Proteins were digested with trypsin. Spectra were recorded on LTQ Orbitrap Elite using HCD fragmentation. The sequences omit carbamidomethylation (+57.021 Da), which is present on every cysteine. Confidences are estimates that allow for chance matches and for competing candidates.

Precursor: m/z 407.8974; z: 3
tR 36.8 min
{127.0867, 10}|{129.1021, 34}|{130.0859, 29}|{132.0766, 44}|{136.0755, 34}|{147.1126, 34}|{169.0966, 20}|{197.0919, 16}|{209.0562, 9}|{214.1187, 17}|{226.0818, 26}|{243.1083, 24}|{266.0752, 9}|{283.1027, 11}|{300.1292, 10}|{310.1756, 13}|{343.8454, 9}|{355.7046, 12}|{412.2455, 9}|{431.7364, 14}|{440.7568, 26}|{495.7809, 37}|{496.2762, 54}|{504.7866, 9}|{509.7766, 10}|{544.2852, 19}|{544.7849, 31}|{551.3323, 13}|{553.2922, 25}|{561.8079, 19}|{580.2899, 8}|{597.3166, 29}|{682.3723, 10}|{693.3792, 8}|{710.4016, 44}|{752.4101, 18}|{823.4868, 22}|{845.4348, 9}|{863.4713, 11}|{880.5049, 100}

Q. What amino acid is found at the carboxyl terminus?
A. K, lysine.

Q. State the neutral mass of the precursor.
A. 1220.670 Da, the result of (m/z minus 1.00728) times 3.

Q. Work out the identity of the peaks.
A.
- y1 +K, 147.1126
- y2 +Y, 310.1756
- y4 +RM, 597.3166
- y5 +I, 710.4016
- y5++, 355.7046
- y6 +L, 823.4868
- y6++, 412.2455
- y7 +G, 880.5049
- y7++, 440.7568
- y8++ +Q, 504.7866
- y9++ +N, 561.8079
- b2 +VN, 214.1187
- y1-H2O, 129.1021
- y1-NH3, 130.0859
- y4-NH3, 580.2899
- y5-NH3, 693.3792
- y8-NH3++, 496.2762
- y9-NH3++, 553.2922
- b2-NH3, 197.0919
- internal NQ, 243.1083
- internal NQG, 300.1292
- imm. Y, 136.0755

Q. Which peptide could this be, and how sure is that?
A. VNQGLIRMYK (prob. 99%)